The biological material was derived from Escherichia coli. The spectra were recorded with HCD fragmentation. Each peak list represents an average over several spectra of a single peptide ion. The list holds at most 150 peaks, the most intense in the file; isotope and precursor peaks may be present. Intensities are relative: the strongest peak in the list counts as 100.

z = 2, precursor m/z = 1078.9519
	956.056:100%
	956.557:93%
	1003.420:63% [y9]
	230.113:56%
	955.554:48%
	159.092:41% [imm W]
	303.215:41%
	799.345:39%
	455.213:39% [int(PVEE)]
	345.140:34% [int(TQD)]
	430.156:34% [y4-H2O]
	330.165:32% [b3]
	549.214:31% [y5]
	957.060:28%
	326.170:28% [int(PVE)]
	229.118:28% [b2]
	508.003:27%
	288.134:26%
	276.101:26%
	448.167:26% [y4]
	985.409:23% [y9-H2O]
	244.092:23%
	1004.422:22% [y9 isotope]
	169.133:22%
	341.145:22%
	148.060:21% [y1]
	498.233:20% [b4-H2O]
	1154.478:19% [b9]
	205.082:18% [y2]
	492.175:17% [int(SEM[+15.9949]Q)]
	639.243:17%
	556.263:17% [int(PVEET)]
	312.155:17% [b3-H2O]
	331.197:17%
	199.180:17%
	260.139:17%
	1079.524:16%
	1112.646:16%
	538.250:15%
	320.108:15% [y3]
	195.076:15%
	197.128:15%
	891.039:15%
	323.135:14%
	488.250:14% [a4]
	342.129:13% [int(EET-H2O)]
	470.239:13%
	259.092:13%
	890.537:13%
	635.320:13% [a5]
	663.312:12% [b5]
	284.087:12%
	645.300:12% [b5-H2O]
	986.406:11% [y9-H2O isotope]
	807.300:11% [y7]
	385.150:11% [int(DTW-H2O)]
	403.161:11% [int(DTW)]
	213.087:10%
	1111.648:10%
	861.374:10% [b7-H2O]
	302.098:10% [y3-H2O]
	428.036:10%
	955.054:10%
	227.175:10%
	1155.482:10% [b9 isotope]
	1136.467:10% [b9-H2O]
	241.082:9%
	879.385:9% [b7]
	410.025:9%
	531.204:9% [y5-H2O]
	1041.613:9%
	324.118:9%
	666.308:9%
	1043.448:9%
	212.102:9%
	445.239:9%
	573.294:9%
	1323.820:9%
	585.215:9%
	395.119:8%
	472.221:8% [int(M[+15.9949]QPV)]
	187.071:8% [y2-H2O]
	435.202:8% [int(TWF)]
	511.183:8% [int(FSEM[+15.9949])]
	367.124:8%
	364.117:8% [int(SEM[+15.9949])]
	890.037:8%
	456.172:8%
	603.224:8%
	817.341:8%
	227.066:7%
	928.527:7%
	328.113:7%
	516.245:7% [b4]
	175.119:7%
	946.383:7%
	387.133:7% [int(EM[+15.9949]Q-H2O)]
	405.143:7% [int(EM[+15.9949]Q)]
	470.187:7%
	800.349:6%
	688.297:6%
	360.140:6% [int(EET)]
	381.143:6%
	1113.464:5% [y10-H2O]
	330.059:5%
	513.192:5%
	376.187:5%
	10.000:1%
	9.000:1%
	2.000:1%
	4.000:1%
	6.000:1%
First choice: LDTWFSEM[+15.9949]QPVEETQDGE (99%)
Modified residues: oxidation on M8 | Molecular formula: C92H133N21O37S | Monoisotopic mass: 2155.8892 Da | Bonds covered: 12 of 17